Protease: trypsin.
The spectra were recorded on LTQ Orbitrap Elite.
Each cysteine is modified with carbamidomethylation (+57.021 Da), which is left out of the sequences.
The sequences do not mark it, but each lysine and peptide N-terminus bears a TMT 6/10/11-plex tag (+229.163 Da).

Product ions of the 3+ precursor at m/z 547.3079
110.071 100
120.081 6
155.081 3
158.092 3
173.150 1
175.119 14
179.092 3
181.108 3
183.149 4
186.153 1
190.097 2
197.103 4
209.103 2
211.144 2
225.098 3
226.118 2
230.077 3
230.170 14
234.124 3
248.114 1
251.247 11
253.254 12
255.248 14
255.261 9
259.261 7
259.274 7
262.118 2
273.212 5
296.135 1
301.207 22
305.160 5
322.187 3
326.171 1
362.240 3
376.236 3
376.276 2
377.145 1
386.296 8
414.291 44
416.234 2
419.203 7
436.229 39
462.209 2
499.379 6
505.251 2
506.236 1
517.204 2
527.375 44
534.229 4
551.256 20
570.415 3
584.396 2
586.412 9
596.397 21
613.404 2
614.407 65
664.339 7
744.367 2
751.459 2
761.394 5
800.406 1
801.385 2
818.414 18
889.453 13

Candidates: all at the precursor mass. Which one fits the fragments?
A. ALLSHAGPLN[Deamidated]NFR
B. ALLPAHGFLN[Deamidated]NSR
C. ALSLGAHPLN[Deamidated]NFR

Answer: A
The number of matched b and y ions is 14 for A, 4 for B and 9 for C.

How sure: 0.99
Assigned peaks:
110.071 → imm H
120.081 → imm F
155.081 → internal GP
158.092 → y1-NH3
175.119 → y1
181.108 → internal HA-CO
183.149 → internal PL-CO
197.103 → internal SH-CO
209.103 → internal HA
211.144 → internal PL
225.098 → internal SH
226.118 → internal AGP
230.077 → internal N[Deamidated]N
230.170 → intact tag
234.124 → internal NF-CO
262.118 → internal NF
273.212 → a1
296.135 → internal SHA
301.207 → b1
305.160 → y2-NH3
322.187 → y2
326.171 → internal PLN[Deamidated]
376.236 → b5++
377.145 → internal N[Deamidated]NF
386.296 → a2
414.291 → b2
419.203 → y3-NH3
436.229 → y3
499.379 → a3
527.375 → b3
534.229 → y4-NH3
551.256 → y4
586.412 → a4
596.397 → b4-H2O
614.407 → b4
664.339 → y5
744.367 → y6-NH3
751.459 → b5
761.394 → y6
801.385 → y7-NH3
818.414 → y7
889.453 → y8